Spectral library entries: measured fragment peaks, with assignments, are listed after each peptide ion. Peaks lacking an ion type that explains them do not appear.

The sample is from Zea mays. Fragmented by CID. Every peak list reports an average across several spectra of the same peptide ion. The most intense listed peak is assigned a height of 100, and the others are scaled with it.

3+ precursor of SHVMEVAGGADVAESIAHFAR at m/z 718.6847
225.093 17 b2
261.086 12 internal-ME
301.107 20 internal-GGAD
324.160 52 b3
393.220 23 y3
434.694 11 b9++
455.200 19 b4
459.220 10 internal-VMEV
530.274 48 y4
550.782 14 y10++
556.251 10 a5
577.261 15 b12++
584.239 62 b5
601.310 97 y5
612.776 16 b13++
655.311 17 a6
683.310 64 b6
689.664 16 y20+++
700.837 35 y14++
712.667 20 precursor-H2O+++
714.391 34 y6
736.357 35 y15++
754.343 52 b7
785.888 28 y16++
801.426 87 y7
811.364 18 b8
841.401 10 y17-H2O++
850.412 29 y17++
868.389 31 b9
915.930 29 y18++
930.465 80 y8
939.423 21 b10
965.468 26 y19++
1001.502 100 y9
1054.445 63 b11
1100.571 21 y10
1153.519 19 b12
1215.593 16 y11
Match confidence: 0.99

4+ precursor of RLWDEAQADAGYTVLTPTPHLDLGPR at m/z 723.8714
442.270 38 y4
452.745 51 y8++
551.794 68 y10++
571.297 29 b4
602.317 67 y11++
649.853 26 y12-H2O++
658.859 34 y12++
670.381 35 y6
700.331 83 b5
758.919 40 y14++
771.371 92 b6
807.439 24 y7
859.946 13 y16-H2O++
899.427 51 b7
904.485 100 y8
970.457 25 b8
1085.495 39 b9
1102.588 84 y10
1203.641 18 y11
1213.542 41 b11
Match confidence: 0.99